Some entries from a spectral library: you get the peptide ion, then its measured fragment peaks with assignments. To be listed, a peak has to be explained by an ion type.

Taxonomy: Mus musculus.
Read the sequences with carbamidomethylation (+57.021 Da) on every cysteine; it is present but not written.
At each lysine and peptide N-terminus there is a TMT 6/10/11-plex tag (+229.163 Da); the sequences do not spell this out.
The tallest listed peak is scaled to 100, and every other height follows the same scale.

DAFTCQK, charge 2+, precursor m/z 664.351
120.081 (int. 2) [Imm-F]
230.171 (int. 17) [cleaved tag]
376.277 (int. 1) [y1]
416.235 (int. 100) [b2]
535.309 (int. 24) [a3]
563.304 (int. 38) [b3]
646.342 (int. 3) [b4-H2O]
Assignment confidence: 85%

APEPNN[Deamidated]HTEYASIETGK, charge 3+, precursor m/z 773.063
110.072 (int. 96) [Imm-H]
136.076 (int. 9) [Imm-Y]
173.129 (int. 5) [int(SI-CO)]
199.108 (int. 4) [int(PE-CO)]
201.124 (int. 3) [int(SI)]
203.103 (int. 4) [int(TE-CO)]
212.104 (int. 8) [int(PN)]
213.088 (int. 4) [int(TE-H2O)]
221.104 (int. 5) [int(HT-H2O)]
225.099 (int. 8) [int(N[Deamidated]H-CO)]
227.103 (int. 7) [int(PE)]
230.171 (int. 100) [cleaved tag]
231.098 (int. 8) [int(TE)]
239.115 (int. 7) [int(HT)]
253.094 (int. 6) [int(N[Deamidated]H)]
273.213 (int. 24) [a1]
301.208 (int. 58) [b1]
327.131 (int. 29) [int(PNN[Deamidated])]
376.277 (int. 33) [y1]
394.162 (int. 3) [int(TEY)]
398.261 (int. 4) [b2]
433.298 (int. 33) [y2]
464.190 (int. 6) [int(PNN[Deamidated]H)]
486.742 (int. 3) [b7-H2O 2+]
487.232 (int. 3) [b7-NH3 2+]
495.747 (int. 21) [b7 2+]
499.309 (int. 18) [a3]
527.304 (int. 76) [b3]
534.346 (int. 45) [y3]
537.266 (int. 27) [b8-H2O 2+]
546.271 (int. 18) [b8 2+]
553.227 (int. 9) [int(PEPNN[Deamidated])]
601.788 (int. 17) [b9-H2O 2+]
610.793 (int. 14) [b9 2+]
645.378 (int. 9) [y4-H2O]
663.390 (int. 38) [y4]
683.319 (int. 4) [b10-H2O 2+]
690.287 (int. 3) [int(PEPNN[Deamidated]H)]
692.325 (int. 4) [b10 2+]
694.282 (int. 3) [int(PNN[Deamidated]HTE)]
710.406 (int. 5) [a5]
738.401 (int. 15) [b5]
776.474 (int. 15) [y5]
835.419 (int. 3) [b6-H2O]
845.496 (int. 3) [y6-H2O]
853.428 (int. 99) [b6]
863.507 (int. 24) [y6]
934.544 (int. 17) [y7]
990.487 (int. 4) [b7]
1097.608 (int. 9) [y8]
1226.650 (int. 5) [y9]
1327.699 (int. 3) [y10]
Assignment confidence: 95%

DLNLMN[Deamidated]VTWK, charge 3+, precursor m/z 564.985
159.092 (int. 23) [Imm-W]
183.113 (int. 5) [int(VT-H2O)]
187.108 (int. 12) [int(N[Deamidated]V-CO)]
201.124 (int. 6) [int(VT)]
215.103 (int. 4) [int(N[Deamidated]V)]
230.171 (int. 42) [cleaved tag]
247.075 (int. 7) [int(MN[Deamidated])]
273.169 (int. 9) [y2-NH3 2+]
345.198 (int. 22) [b1]
376.277 (int. 87) [y1]
430.251 (int. 4) [y5-H2O 2+]
430.287 (int. 8) [a2]
458.282 (int. 25) [b2]
544.329 (int. 10) [a3]
562.356 (int. 58) [y2]
572.326 (int. 100) [b3]
657.415 (int. 22) [a4]
663.405 (int. 37) [y3]
668.382 (int. 4) [b4-NH3]
685.410 (int. 56) [b4]
762.473 (int. 6) [y4]
816.452 (int. 9) [b5]
877.501 (int. 8) [y5]
914.454 (int. 4) [b6-NH3]
915.449 (int. 4) [b6-NH3 isotope]
931.478 (int. 60) [b6]
Assignment confidence: 99%

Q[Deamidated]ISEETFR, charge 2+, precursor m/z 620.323
112.087 (int. 8) [Imm-R-NH3]
120.081 (int. 57) [Imm-F]
158.093 (int. 25) [y1-NH3]
175.120 (int. 69) [y1]
217.083 (int. 11) [int(SE)]
221.129 (int. 15) [int(TF-CO)]
230.171 (int. 56) [cleaved tag]
249.124 (int. 8) [int(TF)]
305.162 (int. 28) [y2-NH3]
322.188 (int. 14) [y2]
328.115 (int. 6) [int(SEE-H2O)]
331.219 (int. 26) [a1]
346.126 (int. 10) [int(SEE)]
359.214 (int. 60) [b1]
406.210 (int. 7) [y3-NH3]
423.236 (int. 31) [y3]
444.303 (int. 12) [a2]
472.298 (int. 29) [b2]
534.270 (int. 10) [y4-H2O]
552.279 (int. 75) [y4]
670.363 (int. 5) [b4-H2O]
688.374 (int. 100) [b4]
768.355 (int. 14) [y6]
789.422 (int. 14) [a5]
817.417 (int. 48) [b5]
881.440 (int. 26) [y7]
890.470 (int. 11) [a6]
900.455 (int. 14) [b6-H2O]
918.465 (int. 17) [b6]
Assignment confidence: 99%